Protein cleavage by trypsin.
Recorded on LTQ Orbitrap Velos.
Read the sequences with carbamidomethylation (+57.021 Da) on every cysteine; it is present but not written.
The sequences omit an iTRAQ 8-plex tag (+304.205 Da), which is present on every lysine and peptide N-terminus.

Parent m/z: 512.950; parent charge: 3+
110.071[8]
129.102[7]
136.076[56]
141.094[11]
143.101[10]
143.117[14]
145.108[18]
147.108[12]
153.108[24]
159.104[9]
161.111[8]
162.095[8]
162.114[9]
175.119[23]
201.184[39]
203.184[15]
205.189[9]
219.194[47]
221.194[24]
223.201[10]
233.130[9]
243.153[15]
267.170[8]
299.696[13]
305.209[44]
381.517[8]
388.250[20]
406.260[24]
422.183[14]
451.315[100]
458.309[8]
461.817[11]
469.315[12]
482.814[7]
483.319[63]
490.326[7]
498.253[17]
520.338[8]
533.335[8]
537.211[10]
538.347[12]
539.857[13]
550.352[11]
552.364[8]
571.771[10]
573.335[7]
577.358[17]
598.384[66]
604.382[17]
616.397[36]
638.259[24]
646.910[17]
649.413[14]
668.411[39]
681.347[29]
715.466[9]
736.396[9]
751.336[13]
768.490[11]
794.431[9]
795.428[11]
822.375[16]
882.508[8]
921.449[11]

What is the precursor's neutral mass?
Multiplying (m/z − 1.00728) by 3 gives a neutral mass of 1535.828 Da.

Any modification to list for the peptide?
No, none to report.

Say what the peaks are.
598.384 [b3-H2O], 616.397 [b3], 638.259 [y5], 406.260 [b1], 175.119 [y1], 822.375 [y7], 422.183 [y3], 751.336 [y6], 768.490 [b5-H2O], 921.449 [y8], 537.211 [y4], 715.466 [b4]

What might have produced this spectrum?
TPIVALTDSCR - near certain

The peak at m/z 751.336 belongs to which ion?
m/z 751.336 is identified as y6, representing the last 6 residues (LTDSCR), charge 1+.

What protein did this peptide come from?
Uncharacterized protein (PTTT1_LOCUS1424, A0A8J9SUD2), residues 216 to 226.

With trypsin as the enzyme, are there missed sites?
The peptide contains none.

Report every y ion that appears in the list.
y1, y3, y4, y5, y6, y7 and y8.